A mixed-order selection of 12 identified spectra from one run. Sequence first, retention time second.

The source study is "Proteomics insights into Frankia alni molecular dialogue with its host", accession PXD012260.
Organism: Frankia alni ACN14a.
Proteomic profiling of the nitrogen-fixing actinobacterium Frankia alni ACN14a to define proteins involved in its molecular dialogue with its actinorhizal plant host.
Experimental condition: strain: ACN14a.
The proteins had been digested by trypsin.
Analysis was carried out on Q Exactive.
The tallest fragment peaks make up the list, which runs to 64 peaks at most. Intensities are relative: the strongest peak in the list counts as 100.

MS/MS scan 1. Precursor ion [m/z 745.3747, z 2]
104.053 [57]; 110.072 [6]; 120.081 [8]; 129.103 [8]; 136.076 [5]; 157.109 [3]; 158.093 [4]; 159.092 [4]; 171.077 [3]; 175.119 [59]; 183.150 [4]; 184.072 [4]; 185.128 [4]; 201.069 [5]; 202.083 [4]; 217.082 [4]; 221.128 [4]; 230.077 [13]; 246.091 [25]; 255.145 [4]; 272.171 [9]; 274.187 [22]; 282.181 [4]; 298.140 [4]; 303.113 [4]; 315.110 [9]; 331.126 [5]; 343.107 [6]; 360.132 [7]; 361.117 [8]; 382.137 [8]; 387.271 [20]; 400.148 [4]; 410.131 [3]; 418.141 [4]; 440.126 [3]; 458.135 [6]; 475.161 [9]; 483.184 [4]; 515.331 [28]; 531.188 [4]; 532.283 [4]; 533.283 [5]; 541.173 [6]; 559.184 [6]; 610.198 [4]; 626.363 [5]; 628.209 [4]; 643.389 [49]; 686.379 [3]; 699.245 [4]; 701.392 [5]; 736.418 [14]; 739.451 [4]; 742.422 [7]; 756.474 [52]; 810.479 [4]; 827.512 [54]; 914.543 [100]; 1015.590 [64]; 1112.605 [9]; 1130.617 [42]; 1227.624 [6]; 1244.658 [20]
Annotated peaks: 175.12 (y1), 274.19 (y2), 387.27 (y3), 515.33 (y4), 643.39 (y5), 756.47 (y6), 827.51 (y7), 914.54 (y8), 1015.59 (y9), 1130.62 (y10), 1244.66 (y11), 246.09 (b3), 360.13 (b4), 475.16 (b5), 157.11 (y1-H2O), 158.09 (y1-NH3), 626.36 (y5-NH3), 739.45 (y6-NH3), 810.48 (y7-NH3), 1112.61 (y10-H2O), 1227.62 (y11-NH3), 343.11 (b4-NH3), 458.14 (b5-NH3), 559.18 (b6-NH3), 185.13 (internal AL), 202.08 (internal ND-CO), 217.08 (internal DT), 230.08 (internal ND), 303.11 (internal GMN), 331.13 (internal NDT), 361.12 (internal MND), 418.14 (internal GMND), 104.05 (Imm-M)
Top candidate: GGMNDTSALQQLVR (99%)
Retention time: 48.2 min

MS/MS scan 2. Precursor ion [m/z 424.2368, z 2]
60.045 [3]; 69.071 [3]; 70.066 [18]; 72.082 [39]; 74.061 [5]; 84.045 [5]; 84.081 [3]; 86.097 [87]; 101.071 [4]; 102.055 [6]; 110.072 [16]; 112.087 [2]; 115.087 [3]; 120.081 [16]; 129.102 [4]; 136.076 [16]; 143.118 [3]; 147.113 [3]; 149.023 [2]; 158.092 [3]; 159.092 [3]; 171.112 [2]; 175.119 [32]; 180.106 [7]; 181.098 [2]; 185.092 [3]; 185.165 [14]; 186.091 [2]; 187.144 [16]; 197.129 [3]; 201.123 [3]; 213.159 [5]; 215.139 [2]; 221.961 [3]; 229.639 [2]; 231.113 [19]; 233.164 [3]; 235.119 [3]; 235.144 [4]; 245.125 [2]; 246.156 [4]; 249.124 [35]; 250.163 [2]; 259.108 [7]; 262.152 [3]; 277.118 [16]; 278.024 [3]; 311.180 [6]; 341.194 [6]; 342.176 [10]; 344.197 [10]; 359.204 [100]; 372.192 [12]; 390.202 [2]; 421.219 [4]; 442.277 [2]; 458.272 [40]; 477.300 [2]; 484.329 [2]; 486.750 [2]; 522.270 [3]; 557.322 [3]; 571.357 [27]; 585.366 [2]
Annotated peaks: 175.12 (y1), 262.15 (y2), 359.20 (y3), 458.27 (y4), 229.64 (y4²⁺), 571.36 (y5), 277.12 (b2), 390.20 (b3), 158.09 (y1-NH3), 245.13 (y2-NH3), 341.19 (y3-H2O), 342.18 (y3-NH3), 259.11 (b2-H2O), 372.19 (b3-H2O), 102.06 (a1), 249.12 (a2), 185.09 (internal PS), 185.17 (internal IV-CO), 197.13 (internal VP), 213.16 (internal IV), 60.05 (Imm-S), 70.07 (Imm-P), 72.08 (Imm-V), 84.05 (Imm-E-H2O), 86.10 (Imm-L/I), 112.09 (Imm-R-NH3), 120.08 (Imm-F)
Top candidate: EFIVPSR (99%)
Retention time: 34.6 min

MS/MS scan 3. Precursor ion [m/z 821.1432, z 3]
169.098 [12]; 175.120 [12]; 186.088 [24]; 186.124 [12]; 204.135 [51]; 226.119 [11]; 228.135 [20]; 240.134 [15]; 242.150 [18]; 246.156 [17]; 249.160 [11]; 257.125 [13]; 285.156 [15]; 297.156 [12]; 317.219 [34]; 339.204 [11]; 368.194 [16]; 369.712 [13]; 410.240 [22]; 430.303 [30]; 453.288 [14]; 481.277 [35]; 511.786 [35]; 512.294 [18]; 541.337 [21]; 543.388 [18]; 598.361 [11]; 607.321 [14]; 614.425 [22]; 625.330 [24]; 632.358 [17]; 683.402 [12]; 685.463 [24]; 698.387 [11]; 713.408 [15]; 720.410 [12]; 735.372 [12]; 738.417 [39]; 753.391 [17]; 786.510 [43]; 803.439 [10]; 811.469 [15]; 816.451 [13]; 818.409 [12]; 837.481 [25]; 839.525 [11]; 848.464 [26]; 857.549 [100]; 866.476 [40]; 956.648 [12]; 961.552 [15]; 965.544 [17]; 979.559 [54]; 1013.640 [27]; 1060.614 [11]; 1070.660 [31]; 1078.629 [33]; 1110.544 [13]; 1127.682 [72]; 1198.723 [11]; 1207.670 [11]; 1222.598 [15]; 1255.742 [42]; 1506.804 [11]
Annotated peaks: 204.14 (y2), 317.22 (y3), 430.30 (y4), 543.39 (y5), 614.43 (y6), 685.46 (y7), 786.51 (y8), 857.55 (y9), 1013.64 (y11), 1070.66 (y12), 1127.68 (y13), 1198.72 (y14), 1255.74 (y15), 242.15 (b3), 339.20 (b4), 410.24 (b5), 481.28 (b6), 753.39 (b10), 866.48 (b11), 979.56 (b12), 1078.63 (b13), 186.12 (y2-H2O), 683.40 (y16-H2O²⁺), 848.46 (b11-H2O), 961.55 (b12-H2O), 1060.61 (b13-H2O), 169.10 (internal PA), 186.09 (internal QG), 228.14 (internal VQ), 240.13 (internal PAA), 257.13 (internal QGA), 285.16 (internal VQG), 297.16 (internal PAAG)
Top candidate: AGLPAAGGGTLLVQGAGGGVATAALLIGK (99%)
Retention time: 58.3 min

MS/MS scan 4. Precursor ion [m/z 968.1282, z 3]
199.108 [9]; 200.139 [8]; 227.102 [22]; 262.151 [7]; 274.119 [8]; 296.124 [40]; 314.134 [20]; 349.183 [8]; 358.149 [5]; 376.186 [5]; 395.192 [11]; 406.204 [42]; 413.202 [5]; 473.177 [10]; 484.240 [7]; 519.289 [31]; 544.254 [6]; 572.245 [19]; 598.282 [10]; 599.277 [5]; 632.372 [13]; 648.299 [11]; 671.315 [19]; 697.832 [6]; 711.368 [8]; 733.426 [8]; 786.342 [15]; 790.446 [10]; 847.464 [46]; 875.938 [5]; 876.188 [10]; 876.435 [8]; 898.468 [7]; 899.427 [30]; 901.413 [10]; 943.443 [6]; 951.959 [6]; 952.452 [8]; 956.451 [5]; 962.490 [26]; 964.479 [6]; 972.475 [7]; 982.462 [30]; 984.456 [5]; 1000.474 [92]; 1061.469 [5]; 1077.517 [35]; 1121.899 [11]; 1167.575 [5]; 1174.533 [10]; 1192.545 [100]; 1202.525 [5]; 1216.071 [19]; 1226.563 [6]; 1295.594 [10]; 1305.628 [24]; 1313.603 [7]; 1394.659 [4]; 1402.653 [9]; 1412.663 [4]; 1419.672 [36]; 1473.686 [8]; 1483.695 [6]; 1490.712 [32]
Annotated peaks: 262.15 (y2), 349.18 (y3), 406.20 (y4), 519.29 (y5), 632.37 (y6), 733.43 (y7), 790.45 (y8), 847.46 (y9), 962.49 (y10), 1077.52 (y11), 1192.55 (y12), 1305.63 (y13), 1419.67 (y14), 1490.71 (y15), 951.96 (y19²⁺), 358.15 (b3), 473.18 (b4), 572.25 (b5), 671.32 (b6), 786.34 (b7), 899.43 (b8), 1000.47 (b9), 1226.56 (b11), 1313.60 (b12), 1412.66 (b13), 1483.70 (b14), 1174.53 (y12-H2O), 1402.65 (y14-NH3), 1473.69 (y15-NH3), 943.44 (y19-NH3²⁺), 982.46 (b9-H2O), 1295.59 (b12-H2O), 648.30 (b12-H2O²⁺), 1394.66 (b13-H2O), 697.83 (b13-H2O²⁺), 544.25 (a5), 972.48 (a9), 199.11 (internal TP), 227.10 (internal PE), 296.12 (internal PES-H2O), 314.13 (internal PES), 413.20 (internal PESV), 484.24 (internal PESVA), 598.28 (internal PESVAN)
Top candidate: YGHDVVDLTPESVANIDDDGGTILGSSR (99%)
Retention time: 54.0 min

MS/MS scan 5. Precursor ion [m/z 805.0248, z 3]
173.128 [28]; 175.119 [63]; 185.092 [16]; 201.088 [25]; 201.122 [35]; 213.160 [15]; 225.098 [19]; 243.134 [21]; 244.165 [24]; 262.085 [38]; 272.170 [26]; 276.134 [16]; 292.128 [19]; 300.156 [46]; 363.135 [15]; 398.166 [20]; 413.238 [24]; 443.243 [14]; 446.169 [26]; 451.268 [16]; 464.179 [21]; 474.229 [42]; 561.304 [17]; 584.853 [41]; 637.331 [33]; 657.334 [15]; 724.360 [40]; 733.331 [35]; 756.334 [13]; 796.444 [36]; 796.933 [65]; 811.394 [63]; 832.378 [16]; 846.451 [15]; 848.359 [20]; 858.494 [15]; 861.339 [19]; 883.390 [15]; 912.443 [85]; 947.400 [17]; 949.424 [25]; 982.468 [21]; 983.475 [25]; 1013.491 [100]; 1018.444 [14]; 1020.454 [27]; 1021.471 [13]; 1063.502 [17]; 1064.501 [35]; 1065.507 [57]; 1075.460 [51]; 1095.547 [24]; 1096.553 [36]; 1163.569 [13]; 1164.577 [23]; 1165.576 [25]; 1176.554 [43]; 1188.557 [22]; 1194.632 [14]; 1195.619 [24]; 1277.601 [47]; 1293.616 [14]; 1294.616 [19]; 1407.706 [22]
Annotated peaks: 175.12 (y1), 451.27 (y3), 637.33 (y5), 724.36 (y6), 811.39 (y7), 912.44 (y8), 1013.49 (y9), 1176.55 (y10), 1277.60 (y11), 262.09 (b2), 363.14 (b3), 464.18 (b4), 861.34 (b8), 832.38 (y14-NH3²⁺), 446.17 (b4-H2O), 300.16 (internal TTP), 398.17 (internal PDGQ)
Top candidate: M[Oxidation]NTTPDGQFQTYTTSSGEYIR (99%)
Likely also present: AYGMLGADVSGDPSDR/2 at m/z 805.86, with 292.13 (b3), 474.23 (y4), 1018.44 (y10), 1075.46 (y11), 1188.56 (y12)
Retention time: 42.6 min

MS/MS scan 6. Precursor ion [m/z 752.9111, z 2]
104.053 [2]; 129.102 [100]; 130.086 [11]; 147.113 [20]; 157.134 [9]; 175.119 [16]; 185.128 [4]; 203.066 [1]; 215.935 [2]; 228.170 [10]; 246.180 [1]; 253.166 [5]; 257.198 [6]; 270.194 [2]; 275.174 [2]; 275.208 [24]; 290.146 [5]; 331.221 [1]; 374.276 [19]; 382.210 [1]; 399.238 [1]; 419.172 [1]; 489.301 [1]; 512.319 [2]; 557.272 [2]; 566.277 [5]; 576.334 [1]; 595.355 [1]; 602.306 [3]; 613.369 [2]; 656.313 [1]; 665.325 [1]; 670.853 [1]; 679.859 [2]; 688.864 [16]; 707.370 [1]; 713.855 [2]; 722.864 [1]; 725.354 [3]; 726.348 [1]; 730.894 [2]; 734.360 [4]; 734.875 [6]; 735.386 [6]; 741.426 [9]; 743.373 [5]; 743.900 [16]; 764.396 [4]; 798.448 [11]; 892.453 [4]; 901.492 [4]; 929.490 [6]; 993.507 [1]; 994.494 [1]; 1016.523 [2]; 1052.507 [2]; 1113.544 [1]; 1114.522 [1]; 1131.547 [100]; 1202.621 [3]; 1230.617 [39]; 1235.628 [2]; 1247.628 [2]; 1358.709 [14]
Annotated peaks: 147.11 (y1), 275.21 (y2), 374.28 (y3), 489.30 (y4), 576.33 (y5), 707.37 (y6), 764.40 (y7), 892.45 (y9), 993.51 (y10), 1235.63 (y12), 270.19 (b2), 399.24 (b3), 512.32 (b4), 613.37 (b5), 741.43 (b7), 798.45 (b8), 929.49 (b9), 1016.52 (b10), 1131.55 (b11), 566.28 (b11²⁺), 1230.62 (b12), 1358.71 (b13), 679.86 (b13²⁺), 129.10 (y1-H2O), 130.09 (y1-NH3), 257.20 (y2-H2O), 253.17 (b2-NH3), 382.21 (b3-NH3), 595.36 (b5-H2O), 1113.54 (b11-H2O), 1114.52 (b11-NH3), 557.27 (b11-H2O²⁺), 670.85 (b13-H2O²⁺), 901.49 (a9), 1202.62 (a12), 743.90 (parent-H2O²⁺), 203.07 (internal SD), 228.17 (internal VK), 104.05 (Imm-M)
Top candidate: LRELTGAGMSDVKK (99%)
Retention time: 20.7 min

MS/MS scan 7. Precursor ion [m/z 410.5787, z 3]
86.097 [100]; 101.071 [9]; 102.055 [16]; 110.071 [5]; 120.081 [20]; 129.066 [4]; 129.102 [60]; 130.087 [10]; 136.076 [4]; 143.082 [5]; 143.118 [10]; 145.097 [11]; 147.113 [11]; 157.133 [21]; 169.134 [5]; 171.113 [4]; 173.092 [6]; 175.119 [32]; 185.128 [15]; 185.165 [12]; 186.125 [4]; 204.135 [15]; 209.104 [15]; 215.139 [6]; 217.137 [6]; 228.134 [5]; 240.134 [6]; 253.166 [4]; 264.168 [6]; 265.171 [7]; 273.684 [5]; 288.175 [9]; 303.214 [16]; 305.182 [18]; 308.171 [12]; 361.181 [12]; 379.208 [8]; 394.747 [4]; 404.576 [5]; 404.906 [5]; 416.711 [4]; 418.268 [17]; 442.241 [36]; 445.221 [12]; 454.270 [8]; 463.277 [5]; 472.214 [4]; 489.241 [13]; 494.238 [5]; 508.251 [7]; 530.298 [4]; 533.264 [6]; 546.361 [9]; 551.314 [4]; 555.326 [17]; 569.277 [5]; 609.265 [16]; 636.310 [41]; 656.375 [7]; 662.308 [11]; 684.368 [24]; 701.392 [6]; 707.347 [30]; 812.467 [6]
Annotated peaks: 147.11 (y1), 204.14 (y2), 305.18 (y3), 418.27 (y4), 546.36 (y5), 273.68 (y5²⁺), 394.75 (y7²⁺), 442.24 (b4), 555.33 (b5), 684.37 (b6), 812.47 (b7), 463.28 (b8²⁺), 129.10 (y1-H2O), 130.09 (y1-NH3), 186.13 (y2-H2O), 265.17 (y5-NH3²⁺), 253.17 (b2-NH3), 454.27 (b8-H2O²⁺), 656.38 (a6), 404.58 (parent-H2O³⁺), 404.91 (parent-NH3³⁺), 86.10 (Imm-L/I), 102.06 (Imm-E)
Top candidate: IRGDLEKLTGK (99%)
Retention time: 22.5 min

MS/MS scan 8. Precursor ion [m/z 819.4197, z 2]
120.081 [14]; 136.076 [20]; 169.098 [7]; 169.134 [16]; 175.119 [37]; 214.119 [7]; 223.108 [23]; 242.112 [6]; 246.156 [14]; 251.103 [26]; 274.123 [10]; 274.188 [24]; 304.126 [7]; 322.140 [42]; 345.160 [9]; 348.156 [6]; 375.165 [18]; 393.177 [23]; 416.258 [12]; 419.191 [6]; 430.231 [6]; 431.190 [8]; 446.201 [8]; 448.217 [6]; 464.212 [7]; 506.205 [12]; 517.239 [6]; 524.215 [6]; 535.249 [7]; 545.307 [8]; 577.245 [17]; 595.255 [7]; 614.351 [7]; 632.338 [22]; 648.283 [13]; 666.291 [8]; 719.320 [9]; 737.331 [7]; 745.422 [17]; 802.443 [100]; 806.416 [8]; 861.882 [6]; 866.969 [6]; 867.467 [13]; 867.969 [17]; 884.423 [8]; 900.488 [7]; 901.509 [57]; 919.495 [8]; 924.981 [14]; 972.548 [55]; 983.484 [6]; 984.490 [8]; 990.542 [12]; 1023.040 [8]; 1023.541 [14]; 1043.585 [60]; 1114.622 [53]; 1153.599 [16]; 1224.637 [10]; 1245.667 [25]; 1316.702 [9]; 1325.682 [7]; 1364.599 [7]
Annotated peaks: 175.12 (y1), 274.19 (y2), 416.26 (y4), 545.31 (y5), 632.34 (y6), 745.42 (y7), 802.44 (y8), 901.51 (y9), 972.55 (y10), 1043.59 (y11), 1114.62 (y12), 1245.67 (y13), 1316.70 (y14), 251.10 (b2), 322.14 (b3), 393.18 (b4), 524.22 (b5), 595.26 (b6), 666.29 (b7), 737.33 (b8), 304.13 (b3-H2O), 375.17 (b4-H2O), 506.21 (b5-H2O), 577.25 (b6-H2O), 648.28 (b7-H2O), 719.32 (b8-H2O), 223.11 (a2), 214.12 (internal AAA), 274.12 (internal AAM), 345.16 (internal AAMA), 136.08 (Imm-Y)
Top candidate: SYAAMAAAVGLSEAAVR (99%)
Likely also present: SGPATAYALFNLQER/2 at m/z 819.42, with 242.11 (b3), 806.42 (y6), 919.50 (y7), 990.54 (y8), 1153.60 (y9), 1224.64 (y10), 1325.68 (y11)
Retention time: 54.2 min

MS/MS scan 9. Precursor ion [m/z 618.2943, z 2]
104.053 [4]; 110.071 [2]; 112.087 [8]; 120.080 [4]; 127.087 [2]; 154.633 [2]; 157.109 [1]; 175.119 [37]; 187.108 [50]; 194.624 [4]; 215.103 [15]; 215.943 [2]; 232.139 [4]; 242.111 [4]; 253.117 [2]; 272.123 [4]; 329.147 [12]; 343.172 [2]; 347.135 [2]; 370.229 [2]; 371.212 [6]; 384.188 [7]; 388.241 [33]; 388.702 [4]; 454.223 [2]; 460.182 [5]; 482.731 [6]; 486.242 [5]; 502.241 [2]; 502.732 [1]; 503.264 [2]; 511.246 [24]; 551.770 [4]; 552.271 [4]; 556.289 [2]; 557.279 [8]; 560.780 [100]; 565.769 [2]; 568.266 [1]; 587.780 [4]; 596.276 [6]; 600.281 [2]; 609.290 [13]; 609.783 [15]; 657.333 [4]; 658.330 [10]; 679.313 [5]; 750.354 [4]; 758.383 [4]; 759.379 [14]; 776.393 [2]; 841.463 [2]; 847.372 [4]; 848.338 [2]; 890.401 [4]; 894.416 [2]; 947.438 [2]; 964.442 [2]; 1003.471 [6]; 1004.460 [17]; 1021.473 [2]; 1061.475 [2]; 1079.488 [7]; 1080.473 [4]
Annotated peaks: 175.12 (y1), 388.24 (y3), 503.26 (y4), 776.39 (y7), 388.70 (y7²⁺), 454.22 (y8²⁺), 482.73 (y9²⁺), 1021.47 (y10), 511.25 (y10²⁺), 560.78 (y11²⁺), 215.10 (b2), 272.12 (b3), 329.15 (b4), 460.18 (b5), 848.34 (b9), 1061.48 (b11), 157.11 (y1-H2O), 370.23 (y3-H2O), 371.21 (y3-NH3), 486.24 (y4-NH3), 556.29 (y5-H2O), 557.28 (y5-NH3), 657.33 (y6-H2O), 658.33 (y6-NH3), 758.38 (y7-H2O), 759.38 (y7-NH3), 890.40 (y8-NH3), 947.44 (y9-NH3), 1003.47 (y10-H2O), 1004.46 (y10-NH3), 502.24 (y10-H2O²⁺), 502.73 (y10-NH3²⁺), 551.77 (y11-H2O²⁺), 552.27 (y11-NH3²⁺), 187.11 (a2), 609.29 (parent-H2O²⁺), 609.78 (parent-NH3²⁺), 347.14 (internal GGMT), 104.05 (Imm-M), 112.09 (Imm-R-NH3)
Top candidate: DVGGMTTADGRR (99%)
Retention time: 15.5 min

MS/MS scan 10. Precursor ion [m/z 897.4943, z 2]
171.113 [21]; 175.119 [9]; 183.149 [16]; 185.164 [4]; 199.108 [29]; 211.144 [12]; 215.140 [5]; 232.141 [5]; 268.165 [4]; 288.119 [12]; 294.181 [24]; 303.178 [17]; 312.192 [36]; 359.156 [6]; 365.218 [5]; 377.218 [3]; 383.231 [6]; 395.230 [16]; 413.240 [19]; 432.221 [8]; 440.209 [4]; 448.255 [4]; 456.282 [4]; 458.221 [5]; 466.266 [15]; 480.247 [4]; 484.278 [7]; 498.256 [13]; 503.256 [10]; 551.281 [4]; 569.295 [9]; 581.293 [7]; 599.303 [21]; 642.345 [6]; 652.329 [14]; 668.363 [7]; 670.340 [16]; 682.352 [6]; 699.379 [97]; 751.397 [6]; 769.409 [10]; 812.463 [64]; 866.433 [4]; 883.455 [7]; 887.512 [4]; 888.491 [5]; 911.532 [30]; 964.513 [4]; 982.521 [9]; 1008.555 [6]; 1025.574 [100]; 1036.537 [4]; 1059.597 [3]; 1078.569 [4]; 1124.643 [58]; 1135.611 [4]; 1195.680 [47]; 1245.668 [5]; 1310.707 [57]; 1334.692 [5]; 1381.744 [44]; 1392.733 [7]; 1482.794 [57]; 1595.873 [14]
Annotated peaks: 175.12 (y1), 232.14 (y2), 303.18 (y3), 432.22 (y4), 503.26 (y5), 699.38 (y7), 812.46 (y8), 911.53 (y9), 1025.57 (y10), 1124.64 (y11), 1195.68 (y12), 1310.71 (y13), 1381.74 (y14), 1482.79 (y15), 1595.87 (y16), 199.11 (b2), 312.19 (b3), 413.24 (b4), 484.28 (b5), 599.30 (b6), 670.34 (b7), 769.41 (b8), 883.46 (b9), 982.52 (b10), 682.35 (y7-NH3), 1008.56 (y10-NH3), 294.18 (b3-H2O), 395.23 (b4-H2O), 466.27 (b5-H2O), 581.29 (b6-H2O), 652.33 (b7-H2O), 751.40 (b8-H2O), 866.43 (b9-NH3), 964.51 (b10-H2O), 1078.57 (b11-NH3), 171.11 (a2), 456.28 (a5), 642.35 (a7), 888.49 (parent-H2O²⁺), 183.15 (internal PI-CO), 211.14 (internal PI), 215.14 (internal IT), 268.17 (internal PVA), 288.12 (internal TAD), 359.16 (internal TADA), 383.23 (internal PITA), 498.26 (internal PITAD), 569.30 (internal PITADA)
Top candidate: TPITADAVNVLPVAEAGR (99%)
Retention time: 53.0 min

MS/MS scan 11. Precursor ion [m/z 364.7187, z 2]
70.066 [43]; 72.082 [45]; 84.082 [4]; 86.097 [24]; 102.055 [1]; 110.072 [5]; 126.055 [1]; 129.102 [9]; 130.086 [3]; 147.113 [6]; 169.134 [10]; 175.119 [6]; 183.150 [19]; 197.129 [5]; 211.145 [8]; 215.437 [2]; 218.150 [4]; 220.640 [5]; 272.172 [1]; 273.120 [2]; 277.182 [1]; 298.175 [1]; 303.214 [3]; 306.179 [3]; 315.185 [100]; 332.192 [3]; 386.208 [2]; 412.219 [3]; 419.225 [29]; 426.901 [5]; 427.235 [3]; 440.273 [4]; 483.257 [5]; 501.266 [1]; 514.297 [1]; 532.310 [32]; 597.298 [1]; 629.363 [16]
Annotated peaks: 147.11 (y1), 218.15 (y2), 332.19 (y3), 419.23 (y4), 532.31 (y5), 629.36 (y6), 315.19 (y6²⁺), 197.13 (b2), 129.10 (y1-H2O), 130.09 (y1-NH3), 514.30 (y5-H2O), 306.18 (y6-H2O²⁺), 169.13 (a2), 183.15 (internal PL-CO), 211.15 (internal PL), 273.12 (internal SNA), 298.18 (internal PLS), 412.22 (internal PLSN), 483.26 (internal PLSNA), 70.07 (Imm-P), 72.08 (Imm-V), 84.08 (Imm-K-NH3), 86.10 (Imm-L/I)
Top candidate: VPLSNAK (99%)
Retention time: 12.4 min

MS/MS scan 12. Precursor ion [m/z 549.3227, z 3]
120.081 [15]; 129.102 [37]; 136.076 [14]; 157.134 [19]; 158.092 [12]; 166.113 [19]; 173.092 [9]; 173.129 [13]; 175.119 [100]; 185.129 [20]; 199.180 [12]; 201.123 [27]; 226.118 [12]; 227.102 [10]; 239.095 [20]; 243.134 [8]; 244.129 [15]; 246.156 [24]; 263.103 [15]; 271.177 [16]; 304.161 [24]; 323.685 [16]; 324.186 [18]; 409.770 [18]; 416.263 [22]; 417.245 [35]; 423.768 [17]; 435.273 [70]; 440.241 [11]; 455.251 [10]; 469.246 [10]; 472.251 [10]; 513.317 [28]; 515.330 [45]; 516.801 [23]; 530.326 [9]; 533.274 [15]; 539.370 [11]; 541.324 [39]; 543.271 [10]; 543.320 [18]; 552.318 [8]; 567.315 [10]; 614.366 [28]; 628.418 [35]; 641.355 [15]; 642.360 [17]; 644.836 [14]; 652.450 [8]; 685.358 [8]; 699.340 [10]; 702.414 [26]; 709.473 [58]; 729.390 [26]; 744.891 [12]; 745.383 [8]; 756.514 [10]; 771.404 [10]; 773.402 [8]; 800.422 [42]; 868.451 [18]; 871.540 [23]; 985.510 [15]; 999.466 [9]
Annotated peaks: 175.12 (y1), 246.16 (y2), 543.32 (y5), 614.37 (y6), 729.39 (y7), 800.42 (y8), 469.25 (y9²⁺), 539.37 (b5), 652.45 (b6), 709.47 (b7), 423.77 (b8²⁺), 516.80 (b10²⁺), 552.32 (b11²⁺), 158.09 (y1-NH3), 120.08 (b2-NH3²⁺)
Top candidate: RVAVLLGHADAPVTAR (99%)
Likely also present: HKTTLPTPEEALPGR/3 at m/z 549.63, with 513.32 (y5), 642.36 (y6), 771.40 (y7), 868.45 (y8)
Retention time: 29.2 min